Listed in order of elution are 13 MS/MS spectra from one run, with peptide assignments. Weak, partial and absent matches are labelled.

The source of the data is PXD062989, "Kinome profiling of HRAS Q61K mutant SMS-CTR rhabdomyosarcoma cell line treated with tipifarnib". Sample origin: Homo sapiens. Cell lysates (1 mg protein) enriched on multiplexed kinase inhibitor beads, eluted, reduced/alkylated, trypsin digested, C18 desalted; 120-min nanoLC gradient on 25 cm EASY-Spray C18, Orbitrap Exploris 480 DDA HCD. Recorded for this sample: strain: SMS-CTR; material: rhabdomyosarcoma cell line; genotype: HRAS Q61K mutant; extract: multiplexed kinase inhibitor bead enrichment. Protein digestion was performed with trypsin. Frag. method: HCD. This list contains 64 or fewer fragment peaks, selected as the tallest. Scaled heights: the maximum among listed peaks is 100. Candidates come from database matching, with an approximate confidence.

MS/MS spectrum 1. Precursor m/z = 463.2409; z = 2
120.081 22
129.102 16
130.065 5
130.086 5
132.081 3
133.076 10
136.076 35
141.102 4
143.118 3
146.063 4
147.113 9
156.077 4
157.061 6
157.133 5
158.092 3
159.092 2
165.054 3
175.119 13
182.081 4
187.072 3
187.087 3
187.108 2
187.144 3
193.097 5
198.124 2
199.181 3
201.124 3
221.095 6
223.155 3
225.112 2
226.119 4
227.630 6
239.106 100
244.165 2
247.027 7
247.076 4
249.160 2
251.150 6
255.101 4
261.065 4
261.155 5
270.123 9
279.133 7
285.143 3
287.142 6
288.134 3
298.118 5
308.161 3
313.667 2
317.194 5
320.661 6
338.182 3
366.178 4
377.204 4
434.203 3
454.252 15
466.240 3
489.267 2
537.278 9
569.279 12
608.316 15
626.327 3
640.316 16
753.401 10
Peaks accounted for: y1-H2O 129.10; y5-H2O 608.32; y1 147.11; y1-NH3 130.09; y2 261.16; b2 187.07; y5 626.33; y4 489.27; y5++ 313.67
Best hit: ADLHLDNK
P(correct): 70%
Other contenders: something unlisted, probability 30%
Observed mass: 924.467 Da

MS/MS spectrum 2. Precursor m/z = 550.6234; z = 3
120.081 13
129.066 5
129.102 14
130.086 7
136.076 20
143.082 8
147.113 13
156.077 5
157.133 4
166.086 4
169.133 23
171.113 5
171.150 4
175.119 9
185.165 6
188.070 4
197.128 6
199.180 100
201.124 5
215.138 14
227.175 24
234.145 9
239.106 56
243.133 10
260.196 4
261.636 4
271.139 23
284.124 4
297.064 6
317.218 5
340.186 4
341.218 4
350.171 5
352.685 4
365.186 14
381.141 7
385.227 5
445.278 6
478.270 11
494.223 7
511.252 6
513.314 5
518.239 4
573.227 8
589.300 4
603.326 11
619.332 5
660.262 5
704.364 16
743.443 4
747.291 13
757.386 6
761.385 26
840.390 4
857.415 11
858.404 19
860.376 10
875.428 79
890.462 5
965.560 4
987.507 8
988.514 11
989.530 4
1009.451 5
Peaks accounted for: a2 169.13; y1-H2O 129.10; y1 147.11; y9 987.51; y1-NH3 130.09; b2 197.13; y4 445.28; y3 317.22; y11++ 619.33; b9++ 518.24; y2 260.20; y7 743.44
Best hit: PVTDHLDEQAVQGLK
P(correct): 90%
Other contenders: nothing close
Protein's organism: Homo sapiens
Observed mass: 1648.848 Da

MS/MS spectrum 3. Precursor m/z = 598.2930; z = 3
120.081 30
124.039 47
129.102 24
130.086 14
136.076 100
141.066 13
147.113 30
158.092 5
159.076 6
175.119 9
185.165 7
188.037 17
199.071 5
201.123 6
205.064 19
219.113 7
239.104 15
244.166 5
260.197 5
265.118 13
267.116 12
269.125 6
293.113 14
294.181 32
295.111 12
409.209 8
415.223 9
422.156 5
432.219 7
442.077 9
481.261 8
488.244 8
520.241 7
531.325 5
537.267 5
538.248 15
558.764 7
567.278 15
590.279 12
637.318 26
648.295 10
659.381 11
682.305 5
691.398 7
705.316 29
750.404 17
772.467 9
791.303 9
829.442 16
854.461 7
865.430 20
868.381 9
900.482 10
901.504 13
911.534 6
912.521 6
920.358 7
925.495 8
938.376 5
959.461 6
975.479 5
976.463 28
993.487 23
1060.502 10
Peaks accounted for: Y immonium 136.08; y6 705.32; y5 648.30; y7 868.38; y1 175.12; b4 481.26; b8 925.50; y3 432.22; b7 854.46; a2 185.17; b6 691.40; y1-NH3 158.09
Best hit: LVMHPIYAYGSEEQR
P(correct): 98%
Other contenders: nothing close
Protein's organism: Homo sapiens
Observed mass: 1791.857 Da

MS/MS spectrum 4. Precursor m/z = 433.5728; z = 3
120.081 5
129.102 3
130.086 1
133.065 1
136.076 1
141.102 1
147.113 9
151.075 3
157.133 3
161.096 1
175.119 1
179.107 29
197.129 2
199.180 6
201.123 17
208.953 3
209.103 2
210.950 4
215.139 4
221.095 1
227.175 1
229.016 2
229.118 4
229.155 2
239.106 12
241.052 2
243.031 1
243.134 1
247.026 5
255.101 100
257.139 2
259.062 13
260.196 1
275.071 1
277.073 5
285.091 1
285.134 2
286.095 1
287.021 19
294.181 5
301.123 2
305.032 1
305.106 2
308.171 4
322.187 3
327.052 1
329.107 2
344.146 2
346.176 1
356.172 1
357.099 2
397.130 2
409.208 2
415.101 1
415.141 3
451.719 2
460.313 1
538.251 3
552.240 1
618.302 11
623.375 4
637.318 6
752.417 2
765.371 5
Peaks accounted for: y5 618.30; a2 199.18; y6 765.37; F immonium 120.08; y7++ 451.72; y1 175.12; b2 227.18
Best hit: LIVAHFPMQSR
P(correct): 70%
Other contenders: something unlisted, probability 30%
Observed mass: 1297.697 Da

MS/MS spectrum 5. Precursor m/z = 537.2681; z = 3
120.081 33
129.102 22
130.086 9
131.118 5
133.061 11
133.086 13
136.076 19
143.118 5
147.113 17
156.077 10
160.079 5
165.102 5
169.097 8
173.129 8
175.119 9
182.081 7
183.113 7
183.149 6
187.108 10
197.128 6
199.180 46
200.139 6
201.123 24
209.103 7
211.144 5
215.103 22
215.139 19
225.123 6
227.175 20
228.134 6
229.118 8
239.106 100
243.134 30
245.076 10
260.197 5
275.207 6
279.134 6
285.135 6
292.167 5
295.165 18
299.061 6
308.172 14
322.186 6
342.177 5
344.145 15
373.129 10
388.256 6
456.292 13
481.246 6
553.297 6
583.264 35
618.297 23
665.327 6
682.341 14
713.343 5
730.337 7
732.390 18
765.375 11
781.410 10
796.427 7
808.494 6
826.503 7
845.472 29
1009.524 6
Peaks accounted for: b5-H2O 583.26; y1-H2O 129.10; Y immonium 136.08; y1 147.11; y5 682.34; y6 781.41; y1-NH3 130.09; a2 200.14; b2 228.13; y8 1009.52; y4 553.30; y2 275.21; b3 342.18
Best hit: LNNMQDLVEDYKK
P(correct): 99%
Other contenders: nothing close
Protein's organism: Homo sapiens
Observed mass: 1608.782 Da

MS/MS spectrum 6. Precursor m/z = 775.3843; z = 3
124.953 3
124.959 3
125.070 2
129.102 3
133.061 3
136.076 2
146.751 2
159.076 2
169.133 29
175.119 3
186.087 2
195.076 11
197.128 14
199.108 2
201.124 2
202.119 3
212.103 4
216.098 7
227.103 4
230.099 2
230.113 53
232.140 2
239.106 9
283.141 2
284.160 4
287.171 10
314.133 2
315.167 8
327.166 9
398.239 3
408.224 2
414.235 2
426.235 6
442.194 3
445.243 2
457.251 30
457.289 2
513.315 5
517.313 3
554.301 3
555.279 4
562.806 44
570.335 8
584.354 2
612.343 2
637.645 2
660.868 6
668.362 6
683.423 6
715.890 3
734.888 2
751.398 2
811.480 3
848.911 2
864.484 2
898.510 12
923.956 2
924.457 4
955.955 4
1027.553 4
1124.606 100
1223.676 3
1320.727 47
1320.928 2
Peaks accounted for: a4 287.17; b4 315.17; b3 216.10; y5 513.32; y18++ 955.96; y18-CH4SO++ 13C 924.46; y1 175.12; y18-CH4SO++ 923.96; b2 159.08; y6 584.35; y2 232.14; b5 414.24
Best hit: SAGVVPTSQSLADM[+15.9949]QDHAPAIGR
P(correct): 90%
Other contenders: nothing close
Protein's organism: Homo sapiens
Observed mass: 2323.131 Da

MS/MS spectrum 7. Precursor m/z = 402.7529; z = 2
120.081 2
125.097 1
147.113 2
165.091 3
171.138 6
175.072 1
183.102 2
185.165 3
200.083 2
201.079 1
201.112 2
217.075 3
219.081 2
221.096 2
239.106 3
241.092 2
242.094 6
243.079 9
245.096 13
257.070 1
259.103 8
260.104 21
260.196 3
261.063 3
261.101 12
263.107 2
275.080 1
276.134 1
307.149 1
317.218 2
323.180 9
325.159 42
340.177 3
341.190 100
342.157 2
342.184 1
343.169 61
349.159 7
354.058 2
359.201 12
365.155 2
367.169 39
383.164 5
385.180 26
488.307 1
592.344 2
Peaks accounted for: nothing assigned
Best hit: no reliable match
Observed mass: 803.491 Da

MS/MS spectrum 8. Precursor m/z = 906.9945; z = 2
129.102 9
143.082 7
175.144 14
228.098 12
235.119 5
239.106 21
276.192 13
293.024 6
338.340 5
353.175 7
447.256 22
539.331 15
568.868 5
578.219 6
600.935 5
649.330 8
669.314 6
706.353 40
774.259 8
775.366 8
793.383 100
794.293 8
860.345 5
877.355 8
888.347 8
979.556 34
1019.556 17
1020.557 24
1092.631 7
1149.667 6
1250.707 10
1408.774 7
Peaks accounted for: y9 979.56; y5 539.33; y12 1250.71; y14 1408.77; y10 1092.63; y11 1149.67
Best hit: TTTTSATGLPTLEPAPVR
P(correct): 90%
Other contenders: nothing close
Protein's organism: Homo sapiens
Observed mass: 1811.974 Da

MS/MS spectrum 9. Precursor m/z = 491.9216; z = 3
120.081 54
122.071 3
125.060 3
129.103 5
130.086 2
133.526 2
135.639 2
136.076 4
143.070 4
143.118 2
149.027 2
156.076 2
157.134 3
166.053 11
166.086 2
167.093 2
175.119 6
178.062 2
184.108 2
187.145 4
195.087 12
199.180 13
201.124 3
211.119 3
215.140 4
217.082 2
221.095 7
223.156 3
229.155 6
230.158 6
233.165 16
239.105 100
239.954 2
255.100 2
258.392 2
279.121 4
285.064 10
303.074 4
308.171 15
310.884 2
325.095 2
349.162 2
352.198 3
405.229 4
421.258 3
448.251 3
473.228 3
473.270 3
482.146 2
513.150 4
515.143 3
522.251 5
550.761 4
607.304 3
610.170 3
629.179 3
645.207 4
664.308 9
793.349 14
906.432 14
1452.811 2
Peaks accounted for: F immonium 120.08; a2 233.17; internal-LGH 308.17; y7 793.35; y8 906.43; y6 664.31; y1 175.12; y9++ 522.25; y10++ 550.76; y3 405.23; internal-LLGH 421.26; y11++ 607.30
Best hit: FLLGHIEGSDMVR
P(correct): 99%
Other contenders: nothing close
Protein's organism: Homo sapiens
Observed mass: 1472.743 Da

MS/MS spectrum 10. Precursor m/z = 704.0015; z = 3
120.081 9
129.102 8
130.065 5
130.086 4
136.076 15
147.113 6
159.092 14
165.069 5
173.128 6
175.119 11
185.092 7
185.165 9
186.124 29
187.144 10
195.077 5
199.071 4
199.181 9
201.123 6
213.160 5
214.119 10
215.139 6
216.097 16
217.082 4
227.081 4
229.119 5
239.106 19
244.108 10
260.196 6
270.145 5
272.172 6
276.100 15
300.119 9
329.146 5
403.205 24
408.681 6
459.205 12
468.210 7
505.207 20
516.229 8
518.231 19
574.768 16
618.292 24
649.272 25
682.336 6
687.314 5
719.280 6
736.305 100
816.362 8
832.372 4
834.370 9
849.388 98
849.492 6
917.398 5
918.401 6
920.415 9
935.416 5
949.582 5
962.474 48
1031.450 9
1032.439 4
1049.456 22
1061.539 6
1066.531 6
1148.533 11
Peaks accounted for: y6 736.31; y7 849.39; y8 962.47; internal-NV-CO 186.12; y5 649.27; y3 403.21; b5 618.29; b9 1049.46; b4 505.21; y4 518.23; internal-TN 216.10; b2 276.10; b10 1148.53; y1 175.12; internal-NV 214.12; internal-VI-CO 185.17; b9-H2O 1031.45; b7 834.37; b7-H2O 816.36; y9 1061.54; internal-IS 201.12; internal-IS-CO 173.13; y6-NH3 719.28; b6-H2O 687.31; b8-H2O 917.40; b8 935.42; internal-VI 213.16; internal-SE 217.08; internal-SE-H2O 199.07; b9-NH3 1032.44
Best hit: M[+15.9949]QTQISETNVILSMDNNR
P(correct): 99%
Other contenders: nothing close
Protein's organism: Homo sapiens
Observed mass: 2108.983 Da

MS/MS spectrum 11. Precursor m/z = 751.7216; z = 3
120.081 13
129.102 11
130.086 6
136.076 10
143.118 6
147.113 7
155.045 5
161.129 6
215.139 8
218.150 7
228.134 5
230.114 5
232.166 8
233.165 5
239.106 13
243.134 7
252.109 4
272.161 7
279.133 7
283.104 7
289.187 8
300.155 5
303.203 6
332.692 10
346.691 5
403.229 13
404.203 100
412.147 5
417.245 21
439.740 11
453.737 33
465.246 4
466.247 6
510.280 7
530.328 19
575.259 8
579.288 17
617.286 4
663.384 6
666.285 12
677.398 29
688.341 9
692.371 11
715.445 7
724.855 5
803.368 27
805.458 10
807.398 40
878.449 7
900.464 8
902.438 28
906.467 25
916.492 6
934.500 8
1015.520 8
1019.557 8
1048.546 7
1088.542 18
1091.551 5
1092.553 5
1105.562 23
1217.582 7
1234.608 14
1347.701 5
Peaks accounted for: y10 1105.56; y10-NH3 1088.54; b5 579.29; b7++ 403.23; b6 692.37; b7 805.46; Y immonium 136.08; b8 934.50; b8-H2O 916.49; b6++ 346.69
Best hit: KEYASLIELTTQSLSELEAQ
P(correct): 50%
Other contenders: something unlisted, probability 50%
Observed mass: 2252.143 Da

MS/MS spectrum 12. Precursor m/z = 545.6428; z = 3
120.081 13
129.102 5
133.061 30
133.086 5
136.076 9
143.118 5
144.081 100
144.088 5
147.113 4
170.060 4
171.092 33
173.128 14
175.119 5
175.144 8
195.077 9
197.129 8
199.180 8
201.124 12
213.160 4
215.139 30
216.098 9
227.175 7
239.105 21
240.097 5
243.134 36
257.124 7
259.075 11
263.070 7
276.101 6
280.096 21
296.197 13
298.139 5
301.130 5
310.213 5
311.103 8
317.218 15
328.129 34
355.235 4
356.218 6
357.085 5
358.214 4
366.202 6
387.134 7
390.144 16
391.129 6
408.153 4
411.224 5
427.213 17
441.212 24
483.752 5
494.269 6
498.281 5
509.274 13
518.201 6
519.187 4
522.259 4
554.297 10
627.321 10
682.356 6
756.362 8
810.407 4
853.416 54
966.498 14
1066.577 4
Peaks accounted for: y7 853.42; b2 243.13; a2 215.14; y7++ 427.21; y8 966.50; y5 627.32; y6 756.36; b3 356.22; y8++ 483.75; internal-VLP 310.21; y4 498.28; y1 175.12
Best hit: LEILTVLPEEVHSR
P(correct): 99%
Other contenders: nothing close
Protein's organism: Homo sapiens
Observed mass: 1633.907 Da

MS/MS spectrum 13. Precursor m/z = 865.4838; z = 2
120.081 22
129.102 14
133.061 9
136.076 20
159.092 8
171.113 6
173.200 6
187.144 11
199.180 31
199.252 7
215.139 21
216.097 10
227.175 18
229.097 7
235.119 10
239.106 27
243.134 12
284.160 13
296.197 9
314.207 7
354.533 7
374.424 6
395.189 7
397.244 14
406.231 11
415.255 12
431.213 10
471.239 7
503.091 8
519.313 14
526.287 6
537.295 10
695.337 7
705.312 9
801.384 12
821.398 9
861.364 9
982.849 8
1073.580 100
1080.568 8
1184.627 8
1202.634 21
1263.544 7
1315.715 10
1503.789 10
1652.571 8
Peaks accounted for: y11 1073.58; a2 199.18; internal-TL 215.14; y12 1202.63; b2 227.18; y5 519.31; b4-H2O 397.24; y1-H2O 129.10; b4 415.26; internal-LE 243.13; internal-TL-CO 187.14; y4 406.23; internal-STLE 431.21; y15 1503.79; y11++ 537.30; y13 1315.72; b3-H2O 296.20; b3 314.21; internal-GI 171.11
Best hit: LLSTLEPTDAGILGTTK
P(correct): 90%
Other contenders: nothing close
Protein's organism: Homo sapiens
Observed mass: 1728.953 Da